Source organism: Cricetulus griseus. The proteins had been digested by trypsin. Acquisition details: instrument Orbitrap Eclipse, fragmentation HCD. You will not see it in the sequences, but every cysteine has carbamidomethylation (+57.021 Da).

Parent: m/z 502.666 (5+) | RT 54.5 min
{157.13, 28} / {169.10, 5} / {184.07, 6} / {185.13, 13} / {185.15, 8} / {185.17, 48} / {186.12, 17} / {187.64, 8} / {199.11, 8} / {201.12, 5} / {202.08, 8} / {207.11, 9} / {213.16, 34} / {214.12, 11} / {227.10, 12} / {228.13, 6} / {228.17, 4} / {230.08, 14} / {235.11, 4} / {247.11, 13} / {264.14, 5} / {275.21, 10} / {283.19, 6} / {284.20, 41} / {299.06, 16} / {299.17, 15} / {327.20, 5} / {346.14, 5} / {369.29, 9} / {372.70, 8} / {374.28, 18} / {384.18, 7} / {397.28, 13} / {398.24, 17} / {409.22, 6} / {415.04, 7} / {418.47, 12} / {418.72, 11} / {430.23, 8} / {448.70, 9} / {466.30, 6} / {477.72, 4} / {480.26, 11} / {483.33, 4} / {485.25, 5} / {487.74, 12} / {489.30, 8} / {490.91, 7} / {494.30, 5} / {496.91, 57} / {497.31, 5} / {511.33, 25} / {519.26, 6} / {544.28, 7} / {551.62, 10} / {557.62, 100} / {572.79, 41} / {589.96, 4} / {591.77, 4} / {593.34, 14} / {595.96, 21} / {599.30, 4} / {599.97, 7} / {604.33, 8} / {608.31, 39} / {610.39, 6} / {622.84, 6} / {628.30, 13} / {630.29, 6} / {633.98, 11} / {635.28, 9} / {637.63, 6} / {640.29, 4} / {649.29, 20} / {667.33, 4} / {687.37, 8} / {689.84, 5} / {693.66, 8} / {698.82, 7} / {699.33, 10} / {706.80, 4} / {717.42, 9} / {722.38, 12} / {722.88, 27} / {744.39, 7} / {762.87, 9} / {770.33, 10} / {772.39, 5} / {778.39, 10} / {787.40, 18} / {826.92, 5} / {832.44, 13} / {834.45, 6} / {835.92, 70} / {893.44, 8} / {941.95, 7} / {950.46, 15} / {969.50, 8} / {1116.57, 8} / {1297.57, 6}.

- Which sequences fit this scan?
  VIAINVNDPEAEKFHDIDDVKK
Match confidence: very strong
Other possibilities: -

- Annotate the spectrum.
  557.62 [y14+++], 835.92 [y14++], 185.17 [a2], 284.20 [b3], 213.16 [b2], 157.13 [internal IA-CO], 722.88 [y12++], 511.33 [b5], 595.96 [y15+++], 374.28 [y3], 787.40 [y13++], 186.12 [internal NV-CO], 398.24 [internal AINV], 299.17 [internal AIN], 950.46 [y16++], 230.08 [internal ND], 832.44 [y7], 397.28 [b4], 185.13 [internal IA], 227.10 [internal PE], 214.12 [internal NV], 633.98 [y16+++], 275.21 [y2], 778.39 [y13-H2O++], 369.29 [a4], 717.42 [y6], 893.44 [y15++], 199.11 [internal PE-CO], 202.08 [internal ND-CO], 604.33 [y5], 969.50 [y8], 489.30 [y4], 187.64 [y3++], 1116.57 [y9], 941.95 [y16-NH3++], 228.13 [internal IN], 622.84 [y10++], 610.39 [b6], 826.92 [y14-H2O++], 494.30 [b5-NH3], 485.25 [y8++], 327.20 [internal INV], 228.17 [internal VK], 483.33 [a5]
Looks chimeric with: QYAGLDHELAFSR, 3+, precursor 502.92. Ions: 409.22 [y3], 480.26 [y4], 593.34 [y5], 722.38 [y6]